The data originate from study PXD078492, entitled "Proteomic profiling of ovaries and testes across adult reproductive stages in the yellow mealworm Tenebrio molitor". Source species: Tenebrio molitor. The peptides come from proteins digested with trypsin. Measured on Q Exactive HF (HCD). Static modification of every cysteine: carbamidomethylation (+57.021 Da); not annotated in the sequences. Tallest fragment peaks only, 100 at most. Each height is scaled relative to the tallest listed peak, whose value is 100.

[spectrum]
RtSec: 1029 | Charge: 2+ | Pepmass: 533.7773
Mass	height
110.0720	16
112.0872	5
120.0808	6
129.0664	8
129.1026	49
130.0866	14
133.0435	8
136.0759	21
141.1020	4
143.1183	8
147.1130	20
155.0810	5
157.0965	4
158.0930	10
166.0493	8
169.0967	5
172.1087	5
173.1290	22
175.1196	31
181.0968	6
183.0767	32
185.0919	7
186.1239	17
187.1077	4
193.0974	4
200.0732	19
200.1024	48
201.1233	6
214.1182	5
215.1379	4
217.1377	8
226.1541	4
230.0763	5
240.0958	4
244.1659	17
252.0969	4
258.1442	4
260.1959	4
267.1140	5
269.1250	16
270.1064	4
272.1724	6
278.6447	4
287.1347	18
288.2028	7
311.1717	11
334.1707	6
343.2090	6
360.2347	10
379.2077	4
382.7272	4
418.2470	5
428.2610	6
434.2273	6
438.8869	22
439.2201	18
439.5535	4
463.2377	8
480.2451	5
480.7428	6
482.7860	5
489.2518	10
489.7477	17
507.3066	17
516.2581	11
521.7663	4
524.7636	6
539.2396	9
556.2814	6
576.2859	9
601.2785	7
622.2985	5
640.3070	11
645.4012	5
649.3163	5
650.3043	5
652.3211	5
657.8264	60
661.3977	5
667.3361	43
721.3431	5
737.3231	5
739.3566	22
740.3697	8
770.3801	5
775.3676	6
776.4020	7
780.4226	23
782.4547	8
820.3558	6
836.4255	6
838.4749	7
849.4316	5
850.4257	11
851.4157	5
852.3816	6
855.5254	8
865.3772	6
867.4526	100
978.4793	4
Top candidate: AQSLCFGRK (prob. 0.99)
Chemical formula: C45H75N15O13S
Calculated monoisotopic mass: 1065.5389 Da
Explained intensity: 43%
Bonds covered: 6 of 8
Measured neutral mass: 1065.540 Da
What each peak is: 147.1130 y1 +K; 360.2347 y3 +GR; 507.3066 y4 +F; 667.3361 y5 +C; 334.1707 y5++; 780.4226 y6 +L; 867.4526 y7 +S; 434.2273 y7++; 200.1024 b2 +AQ; 287.1347 b3 +S; 129.1026 y1-H2O; 130.0866 y1-NH3; 343.2090 y3-NH3; 650.3043 y5-NH3; 849.4316 y7-H2O; 850.4257 y7-NH3; 978.4793 y8-NH3; 489.2518 y8-H2O++; 489.7477 y8-NH3++; 183.0767 b2-NH3; 269.1250 b3-H2O; 270.1064 b3-NH3; 172.1087 a2; 112.0872 immonium R-NH3; 120.0808 immonium F; 133.0435 immonium C(cam)